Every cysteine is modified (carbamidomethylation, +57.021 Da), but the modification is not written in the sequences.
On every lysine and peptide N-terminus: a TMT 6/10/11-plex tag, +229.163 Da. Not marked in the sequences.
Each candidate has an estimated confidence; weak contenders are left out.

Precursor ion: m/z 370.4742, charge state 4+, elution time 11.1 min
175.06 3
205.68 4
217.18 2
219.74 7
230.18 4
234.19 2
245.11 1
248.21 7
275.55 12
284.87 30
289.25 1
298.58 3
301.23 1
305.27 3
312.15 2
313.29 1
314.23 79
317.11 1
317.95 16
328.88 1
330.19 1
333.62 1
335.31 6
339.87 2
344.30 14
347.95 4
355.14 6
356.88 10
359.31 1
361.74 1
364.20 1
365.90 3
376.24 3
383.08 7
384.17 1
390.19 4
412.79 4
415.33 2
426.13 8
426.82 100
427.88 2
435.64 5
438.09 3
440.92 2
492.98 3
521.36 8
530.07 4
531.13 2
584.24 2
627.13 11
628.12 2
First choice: AHGKPFAHR
Est. probability: 99%
Alternative assignments: none found
Chemical formula: C62[13C]8H109N19[15N]2O14 | Theoretical neutral mass: 1477.8672 Da | Precursor mass error: +0.3 ppm | Intensity explained: 62% | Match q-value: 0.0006 | Protein's organism: Mus musculus | Residues whose order the peaks leave open: A1-H2, G3-K4
Interpreted peaks: [(175.06, "y(1)"), (284.87, "b(4)+++"), (314.23, "y(5)++"), (383.08, "y(3)"), (384.17, "y(3) 13C"), (426.82, "b(4)++"), (438.09, "b(2)"), (521.36, "y(7)++"), (530.07, "y(4)"), (531.13, "y(4) 13C"), (584.24, "b(7)++"), (627.13, "y(5)"), (628.12, "y(5) 13C")]

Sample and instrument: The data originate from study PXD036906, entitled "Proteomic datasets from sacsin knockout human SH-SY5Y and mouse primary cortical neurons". The sample material stems from Mus musculus. Proteins were proteolysed with trypsin. Fragmentation technique: CID. Low-resolution MS/MS; allow 0.5 m/z on fragment masses.